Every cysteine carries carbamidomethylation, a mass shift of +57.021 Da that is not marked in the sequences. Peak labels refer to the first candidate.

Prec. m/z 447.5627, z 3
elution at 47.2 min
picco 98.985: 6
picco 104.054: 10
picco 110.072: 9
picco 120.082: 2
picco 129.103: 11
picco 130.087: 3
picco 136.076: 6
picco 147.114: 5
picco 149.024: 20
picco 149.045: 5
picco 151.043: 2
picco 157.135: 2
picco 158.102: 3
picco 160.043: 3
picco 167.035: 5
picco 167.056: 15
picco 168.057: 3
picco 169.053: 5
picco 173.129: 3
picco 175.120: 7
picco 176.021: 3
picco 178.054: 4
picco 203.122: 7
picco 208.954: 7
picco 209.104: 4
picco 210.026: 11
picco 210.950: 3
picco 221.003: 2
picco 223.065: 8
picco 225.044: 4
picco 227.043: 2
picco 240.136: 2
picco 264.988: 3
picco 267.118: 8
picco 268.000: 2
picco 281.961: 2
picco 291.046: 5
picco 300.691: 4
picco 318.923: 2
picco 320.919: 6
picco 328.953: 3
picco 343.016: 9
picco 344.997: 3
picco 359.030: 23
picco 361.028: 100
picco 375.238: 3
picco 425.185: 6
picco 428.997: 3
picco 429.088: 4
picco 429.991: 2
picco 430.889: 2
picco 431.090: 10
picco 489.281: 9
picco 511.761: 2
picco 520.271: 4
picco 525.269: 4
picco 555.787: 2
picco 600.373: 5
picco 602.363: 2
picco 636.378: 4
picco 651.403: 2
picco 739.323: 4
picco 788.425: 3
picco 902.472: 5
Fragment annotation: {"104.054": "M immonium", "110.072": "H immonium", "175.120": "y_1", "203.122": "a_2", "375.238": "y_3", "489.281": "y_4", "511.761": "y_9-NH3^2", "520.271": "y_9^2", "555.787": "y_10^2", "602.363": "y_5", "739.323": "b_7", "788.425": "y_7", "902.472": "y_8"}
Matches:
- MVAHNGEINTVR: 99%
Elemental formula: C55H93N19O18S
Precursor error: -0.3 ppm
Bonds covered: 8 of 11
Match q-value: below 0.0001
Order taken from the database: M1-V2, G6-E7, T10-V11

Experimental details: Proteins were subjected to digestion with trypsin. MS/MS acquired on Q Exactive.